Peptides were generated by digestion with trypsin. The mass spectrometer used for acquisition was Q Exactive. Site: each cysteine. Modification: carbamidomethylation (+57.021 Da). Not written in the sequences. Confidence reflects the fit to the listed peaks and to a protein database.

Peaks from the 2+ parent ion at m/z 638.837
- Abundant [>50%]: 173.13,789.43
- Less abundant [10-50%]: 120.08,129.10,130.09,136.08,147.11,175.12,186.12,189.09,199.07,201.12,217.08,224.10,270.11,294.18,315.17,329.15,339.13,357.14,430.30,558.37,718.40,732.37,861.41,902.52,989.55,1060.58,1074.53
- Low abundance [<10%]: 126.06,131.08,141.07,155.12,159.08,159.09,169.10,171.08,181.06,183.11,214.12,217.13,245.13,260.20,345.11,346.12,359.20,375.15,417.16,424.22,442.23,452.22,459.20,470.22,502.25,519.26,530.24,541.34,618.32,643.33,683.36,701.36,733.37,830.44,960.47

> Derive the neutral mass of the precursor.
Neutral mass = 2 × (m/z − 1.00728) = 1275.659 Da.

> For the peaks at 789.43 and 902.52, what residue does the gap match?
The gap comes to 113.09. The residue that fits is leucine or isoleucine (L/I), residue mass 113.08.

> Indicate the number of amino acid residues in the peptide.
Number of residues: 12.

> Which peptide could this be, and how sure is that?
{"ESASIACQGLLK": "99%"}

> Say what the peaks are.
| m/z | ion |
|---|---|
| 147.11 | y1 |
| 260.20 | y2 |
| 430.30 | y4 |
| 558.37 | y5 |
| 718.40 | y6 |
| 789.43 | y7 |
| 902.52 | y8 |
| 989.55 | y9 |
| 1060.58 | y10 |
| 217.08 | b2 |
| 375.15 | b4 |
| 129.10 | y1-H2O |
| 130.09 | y1-NH3 |
| 541.34 | y5-NH3 |
| 701.36 | y6-NH3 |
| 199.07 | b2-H2O |
| 270.11 | b3-H2O |
| 357.14 | b4-H2O |
| 470.22 | b5-H2O |
| 189.09 | a2 |
| 131.08 | SA-CO internal |
| 141.07 | SA-H2O internal |
| 159.08 | SA internal |
| 173.13 | SI-CO internal |
| 183.11 | SI-H2O internal |
| 201.12 | SI internal |
| 346.12 | CQG internal |
| 417.16 | ACQG internal |
| 459.20 | CQGL internal |

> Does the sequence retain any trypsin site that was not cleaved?
It has none.